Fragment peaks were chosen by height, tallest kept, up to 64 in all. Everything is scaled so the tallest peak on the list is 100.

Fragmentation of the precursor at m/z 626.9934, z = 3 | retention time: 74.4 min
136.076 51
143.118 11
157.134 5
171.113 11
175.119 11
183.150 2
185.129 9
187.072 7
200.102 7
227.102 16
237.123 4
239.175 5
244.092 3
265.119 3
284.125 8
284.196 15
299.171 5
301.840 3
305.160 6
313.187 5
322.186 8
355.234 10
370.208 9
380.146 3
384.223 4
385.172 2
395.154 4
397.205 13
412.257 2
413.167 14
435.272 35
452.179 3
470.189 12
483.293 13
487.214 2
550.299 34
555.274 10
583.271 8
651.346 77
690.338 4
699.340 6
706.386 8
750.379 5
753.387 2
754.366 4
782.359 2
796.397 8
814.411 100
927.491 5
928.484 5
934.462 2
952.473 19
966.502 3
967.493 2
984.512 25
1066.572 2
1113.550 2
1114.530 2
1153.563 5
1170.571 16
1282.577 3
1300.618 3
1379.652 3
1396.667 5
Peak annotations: 175.119 is y_1, 322.186 is y_2, 435.272 is y_3, 550.299 is y_4, 651.346 is y_5, 814.411 is y_6, 927.491 is y_7, 984.512 is y_8, 1113.550 is y_9, 1170.571 is y_10, 1396.667 is y_12, 171.113 is b_2, 284.196 is b_3, 355.234 is b_4, 483.293 is b_5, 952.473 is b_10, 305.160 is y_2-NH3, 796.397 is y_6-H2O, 966.502 is y_8-H2O, 967.493 is y_8-NH3, 1153.563 is y_10-NH3, 1282.577 is y_11-NH3, 1379.652 is y_12-NH3, 690.338 is y_12-NH3 2+, 754.366 is y_13-NH3 2+, 934.462 is b_10-H2O, 143.118 is a_2, 157.134 is internal AI-CO, 185.129 is internal AI, 187.072 is internal EG, 200.102 is internal AQ, 227.102 is internal PE, 237.123 is internal YT-CO, 244.092 is internal GEG, 265.119 is internal YT, 284.125 is internal PEG, 313.187 is internal IAQ, 380.146 is internal YTD, 384.223 is internal AIAQ, 413.167 is internal PEGE, 470.189 is internal PEGEG, 583.271 is internal PEGEGL, 136.076 is Imm-Y
Top hit: VAIAQPEGEGLYTDIFR
Estimated confidence: 99%
Not ruled out: -
PTMs: none | Calculated monoisotopic mass: 1877.9523 Da | Bond coverage: 14 of 16 | Taxon: Sordaria macrospora | Measured neutral mass: 1877.958 Da | Order not fixed by the main ion series: V1-A2, P6-E7

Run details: The origin of the sample is Sordaria macrospora. Sample details: strain: R19027 (wild type); genotype: wild type; genome: PRJNA391581; material: mycelium; time: 7 days; medium: BMM liquid medium; method: trypsin digestion, pH 8. enzyme=trypsin.